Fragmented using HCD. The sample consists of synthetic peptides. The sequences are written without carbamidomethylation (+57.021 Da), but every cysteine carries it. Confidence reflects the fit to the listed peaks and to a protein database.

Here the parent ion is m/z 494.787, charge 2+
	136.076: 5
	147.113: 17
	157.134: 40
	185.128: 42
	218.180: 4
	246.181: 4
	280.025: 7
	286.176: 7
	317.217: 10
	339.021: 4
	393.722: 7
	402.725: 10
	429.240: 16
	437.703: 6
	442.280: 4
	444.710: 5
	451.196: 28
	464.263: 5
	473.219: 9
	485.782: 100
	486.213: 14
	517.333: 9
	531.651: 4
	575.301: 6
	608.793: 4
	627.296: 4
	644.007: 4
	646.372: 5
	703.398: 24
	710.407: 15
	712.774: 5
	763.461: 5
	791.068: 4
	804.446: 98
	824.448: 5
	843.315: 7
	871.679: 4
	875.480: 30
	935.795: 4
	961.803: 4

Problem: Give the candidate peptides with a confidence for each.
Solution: LATGESIAVK (99%)

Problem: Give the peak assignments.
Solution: y1 at 147.113; a2 at 157.134; b2 at 185.128; y2 at 246.181; b3 at 286.176; y3 at 317.217; y8-H2O++ at 393.722; y8++ at 402.725; y9-H2O++ at 429.240; precursor-H2O++ at 485.782; y5 at 517.333; y6 at 646.372; y7 at 703.398; y8 at 804.446; b9-H2O at 824.448; y9 at 875.480

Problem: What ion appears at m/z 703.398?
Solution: mz=703.398; ion=y7; description=the last 7 residues (GESIAVK), charge 1+

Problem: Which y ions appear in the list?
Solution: y1, y2, y3, y5, y6, y7, y8 and y9.

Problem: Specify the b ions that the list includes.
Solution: b2 and b3.